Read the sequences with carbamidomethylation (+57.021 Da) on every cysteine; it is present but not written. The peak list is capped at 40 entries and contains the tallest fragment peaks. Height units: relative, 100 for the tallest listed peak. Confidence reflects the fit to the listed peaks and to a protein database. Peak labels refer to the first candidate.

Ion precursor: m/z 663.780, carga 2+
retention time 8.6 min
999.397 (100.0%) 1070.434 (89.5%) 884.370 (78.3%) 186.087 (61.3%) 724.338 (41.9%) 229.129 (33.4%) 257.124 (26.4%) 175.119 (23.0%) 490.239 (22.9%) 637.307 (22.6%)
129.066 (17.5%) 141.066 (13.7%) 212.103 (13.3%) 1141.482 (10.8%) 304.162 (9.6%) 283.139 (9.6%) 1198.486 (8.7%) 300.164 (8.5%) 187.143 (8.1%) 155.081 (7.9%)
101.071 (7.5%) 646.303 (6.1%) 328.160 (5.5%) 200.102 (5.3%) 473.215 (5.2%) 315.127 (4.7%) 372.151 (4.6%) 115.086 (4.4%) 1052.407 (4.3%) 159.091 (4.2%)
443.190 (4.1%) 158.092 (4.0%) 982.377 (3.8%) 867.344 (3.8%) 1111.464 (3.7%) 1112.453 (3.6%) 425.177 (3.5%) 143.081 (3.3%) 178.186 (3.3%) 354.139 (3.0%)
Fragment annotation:
- 999.397: y(7)
- 1070.434: y(8)
- 884.370: y(6)
- 186.087: b(3)
- 724.338: y(5)
- 229.129: a(4)
- 257.124: b(4)
- 175.119: y(1)
- 490.239: y(3)
- 637.307: y(4)
- 129.066: b(2)
- 1141.482: y(9)
- 304.162: y(2)
- 1198.486: y(10)
- 300.164: a(5)
- 101.071: a(2)
- 328.160: b(5)
- 200.102: int. GAA
- 473.215: y(3)-NH3
- 315.127: int. GAAD
- 115.086: int. AA-CO
- 159.091: Imm-W
- 443.190: b(6)
- 158.092: a(3)
- 982.377: y(7)-NH3
- 867.344: y(6)-NH3
- 425.177: b(6)-H2O
- 143.081: int. AA
Proposed peptides: {"AGGAADCSFWER": "99%"}
Theoretical neutral mass: 1325.5459 Da | Bond coverage: 10 of 11 | Measured neutral mass: 1325.545 Da

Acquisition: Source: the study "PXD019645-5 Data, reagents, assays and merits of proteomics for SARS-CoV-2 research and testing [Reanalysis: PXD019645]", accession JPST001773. The peptides result from digestion with trypsin. Measured on Orbitrap Fusion Lumos.